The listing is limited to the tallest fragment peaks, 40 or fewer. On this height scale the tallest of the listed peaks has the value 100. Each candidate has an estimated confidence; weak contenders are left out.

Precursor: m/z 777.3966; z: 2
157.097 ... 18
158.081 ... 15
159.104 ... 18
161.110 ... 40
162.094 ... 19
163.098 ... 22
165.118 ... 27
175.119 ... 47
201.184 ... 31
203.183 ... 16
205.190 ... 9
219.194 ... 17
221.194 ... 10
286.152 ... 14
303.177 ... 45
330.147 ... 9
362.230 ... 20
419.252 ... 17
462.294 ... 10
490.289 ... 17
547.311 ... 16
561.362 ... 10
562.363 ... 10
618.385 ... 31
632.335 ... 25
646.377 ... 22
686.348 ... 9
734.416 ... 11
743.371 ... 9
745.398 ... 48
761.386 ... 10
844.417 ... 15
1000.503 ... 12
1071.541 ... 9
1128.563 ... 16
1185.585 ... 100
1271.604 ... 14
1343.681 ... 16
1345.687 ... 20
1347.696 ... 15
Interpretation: [+304.2054]-GGAGVM[+15.9949]ESLEQR
Posterior probability: 99%
Mods: an iTRAQ 8-plex tag on the N-terminus and oxidation on M6 | Theoretical neutral mass: 1552.7822 Da | Mass error: -2.3 ppm | Share of listed intensity explained: 46% | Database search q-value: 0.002 | Source protein: Replication protein A subunit (PTTT1_LOCUS14788, A0A8J9TIH4) | Protein's organism: Phaeodactylum tricornutum | Order not shown by the fragments: S8-E10
Peak annotations:
175.119 y1+
286.152 y2-NH3+
303.177 y2+
362.230 b1+
419.252 b2+
462.294 a3+
490.289 b3+
547.311 b4+
618.385 a5+
632.335 y5+
646.377 b5+
743.371 y6-H2O+
745.398 parent-CH4SO++
761.386 y6+
844.417 y7-CH4SO+
1000.503 y9-CH4SO+
1071.541 y10-CH4SO+
1128.563 y11-CH4SO+

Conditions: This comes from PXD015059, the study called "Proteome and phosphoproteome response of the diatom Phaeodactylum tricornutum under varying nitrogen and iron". Sample species: Phaeodactylum tricornutum. Recorded for this sample: material: cells. Protein cleavage by trypsin. The mass spectrometer was LTQ Orbitrap Velos.